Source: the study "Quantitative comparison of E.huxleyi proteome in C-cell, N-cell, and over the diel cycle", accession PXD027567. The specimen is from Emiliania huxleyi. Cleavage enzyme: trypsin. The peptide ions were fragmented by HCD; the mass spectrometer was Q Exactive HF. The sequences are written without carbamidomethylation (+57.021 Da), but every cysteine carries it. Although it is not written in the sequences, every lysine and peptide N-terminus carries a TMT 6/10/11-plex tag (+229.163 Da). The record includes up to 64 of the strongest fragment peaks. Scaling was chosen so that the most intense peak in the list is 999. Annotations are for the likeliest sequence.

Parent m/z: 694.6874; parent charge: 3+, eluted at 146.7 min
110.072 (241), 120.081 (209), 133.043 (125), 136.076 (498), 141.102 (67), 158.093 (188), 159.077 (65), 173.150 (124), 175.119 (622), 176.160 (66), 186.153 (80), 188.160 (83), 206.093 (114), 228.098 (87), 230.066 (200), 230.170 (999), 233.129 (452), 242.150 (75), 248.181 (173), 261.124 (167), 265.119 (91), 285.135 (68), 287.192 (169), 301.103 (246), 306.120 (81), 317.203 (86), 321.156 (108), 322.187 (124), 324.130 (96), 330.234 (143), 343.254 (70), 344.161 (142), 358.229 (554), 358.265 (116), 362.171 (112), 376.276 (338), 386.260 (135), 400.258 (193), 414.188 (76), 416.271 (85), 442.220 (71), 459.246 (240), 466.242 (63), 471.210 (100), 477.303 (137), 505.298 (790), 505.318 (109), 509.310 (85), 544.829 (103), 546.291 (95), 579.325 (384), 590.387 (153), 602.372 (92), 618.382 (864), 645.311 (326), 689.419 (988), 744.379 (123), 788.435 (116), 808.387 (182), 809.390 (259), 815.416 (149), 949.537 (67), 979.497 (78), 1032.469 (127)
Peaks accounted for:
110.072  immonium H
120.081  immonium F
133.043  immonium C(cam)
136.076  immonium Y
158.093  y1-NH3
159.077  int. TG
175.119  y1
230.170  whole tag
233.129  int. PY-CO
261.124  int. PY
265.119  int. YT
285.135  int. HF
306.120  int. GEH-H2O
322.187  y2
324.130  int. GEH
330.234  a1
344.161  int. PYT-H2O
358.229  b1
362.171  int. PYT
442.220  y3-NH3
459.246  y3
477.303  a2
505.298  b2
590.387  a3
618.382  b3
645.311  y5
689.419  b4
744.379  y6
815.416  y7
949.537  b6
1032.469  y9
Candidates:
* QFLAPYTGCAVGEHFR - very strong, 99%
Elemental formula: C92[13C]4H141N24[15N]O25S | Intensity explained: 67% | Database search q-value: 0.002 | Stretches of unproven order: P5-Y6, G8-C9, G12-E13